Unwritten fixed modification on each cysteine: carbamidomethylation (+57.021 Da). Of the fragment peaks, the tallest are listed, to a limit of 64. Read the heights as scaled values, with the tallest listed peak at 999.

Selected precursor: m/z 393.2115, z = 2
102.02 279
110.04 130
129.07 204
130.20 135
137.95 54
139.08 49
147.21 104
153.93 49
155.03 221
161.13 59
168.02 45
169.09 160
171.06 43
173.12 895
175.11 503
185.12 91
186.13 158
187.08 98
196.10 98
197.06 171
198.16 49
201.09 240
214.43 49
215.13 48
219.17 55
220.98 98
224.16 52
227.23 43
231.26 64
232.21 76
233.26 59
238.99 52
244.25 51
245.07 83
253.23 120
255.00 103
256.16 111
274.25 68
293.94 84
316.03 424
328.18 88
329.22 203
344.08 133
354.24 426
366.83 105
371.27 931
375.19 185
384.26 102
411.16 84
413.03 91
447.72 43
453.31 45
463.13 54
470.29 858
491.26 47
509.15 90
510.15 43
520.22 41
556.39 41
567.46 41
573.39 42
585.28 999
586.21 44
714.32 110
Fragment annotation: y1 +R at 175.11 | y2 +V at 274.25 | y3 +P at 371.27 | y4 +V at 470.29 | y5 +D at 585.28 | y6 +E at 714.32 | b2 +AE at 201.09 | b3 +D at 316.03 | y2-H2O at 256.16 | y3-NH3 at 354.24 | y4-NH3 at 453.31 | a2 at 173.12 | precursor-H2O^2 at 384.26 | y5+i at 586.21
Possible sequences: {"AEDVPVR": 0.99}
Modified residues: none
Calculated monoisotopic mass: 784.4079 Da
Precursor error: +0.7 ppm
Explained intensity: 56%
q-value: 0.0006
Observed mass: 784.408 Da

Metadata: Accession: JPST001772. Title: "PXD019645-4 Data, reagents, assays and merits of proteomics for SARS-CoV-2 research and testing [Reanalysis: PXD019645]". The enzyme used for digestion was trypsin. What were the spectra measured on? Orbitrap Fusion Lumos. Fragments were measured at unit resolution, so match them within 0.5 m/z.